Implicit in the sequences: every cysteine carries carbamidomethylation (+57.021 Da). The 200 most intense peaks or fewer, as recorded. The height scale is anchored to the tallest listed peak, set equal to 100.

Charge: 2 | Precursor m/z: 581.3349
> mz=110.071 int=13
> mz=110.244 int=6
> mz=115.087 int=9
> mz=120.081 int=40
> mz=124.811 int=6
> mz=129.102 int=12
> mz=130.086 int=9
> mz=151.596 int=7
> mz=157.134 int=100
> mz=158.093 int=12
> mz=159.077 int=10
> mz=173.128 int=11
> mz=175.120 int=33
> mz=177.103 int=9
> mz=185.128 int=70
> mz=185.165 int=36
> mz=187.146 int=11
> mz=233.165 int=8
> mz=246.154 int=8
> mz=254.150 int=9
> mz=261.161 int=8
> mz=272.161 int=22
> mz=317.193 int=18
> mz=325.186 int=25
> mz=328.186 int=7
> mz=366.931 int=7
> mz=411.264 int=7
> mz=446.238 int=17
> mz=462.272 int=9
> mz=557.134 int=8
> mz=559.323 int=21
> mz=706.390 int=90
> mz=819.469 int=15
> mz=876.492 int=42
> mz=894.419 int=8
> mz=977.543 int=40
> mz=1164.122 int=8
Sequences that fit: {"ALTGIFLEAAR": "99%"}
Elemental formula: C53H88N14O15
Calculated mass: 1160.6554 Da
Cleavages seen: 9 of 10
From protein: Isocitrate dehydrogenase [NAD] (icd3, Q0K2G7)
Position in protein: 186-196
Order not shown by the fragments: A1-L2
Assigned peaks:
157.134  a2
706.390  y6
185.128  b2
876.492  y8
977.543  y9
120.081  immonium F
175.120  y1
325.186  b4-H2O
272.161  LTG internal
559.323  y5
317.193  y3
446.238  y4
819.469  y7
158.093  y1-NH3
159.077  TG internal
254.150  LTG-H2O internal
233.165  IF-CO internal
261.161  IF internal
246.154  y2

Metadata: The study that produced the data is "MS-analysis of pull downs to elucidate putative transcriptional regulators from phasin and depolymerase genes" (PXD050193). The sample originates from Cupriavidus necator H16. Biotinylated promoter DNA on streptavidin magnetic beads pulled down proteins from French-press lysates. Eluates were separated by SDS-PAGE, then in-gel reduced, alkylated and trypsin-digested, and desalted on C18 StageTips. Analysis used a 50 cm C18 nanoLC column on a Q Exactive HF, DDA top10 HCD. Sample details: strain: Re2058/pCB113 (derived from H16); material: promoter pull-down eluate from crude protein extract; medium: mineral salts medium with canola oil and urea; treatment: promoter DNA pull-down. Digestion of the proteins employed trypsin. Instrument = Q Exactive HF. The software merged each recognised isotope cluster into one peak at charge 1.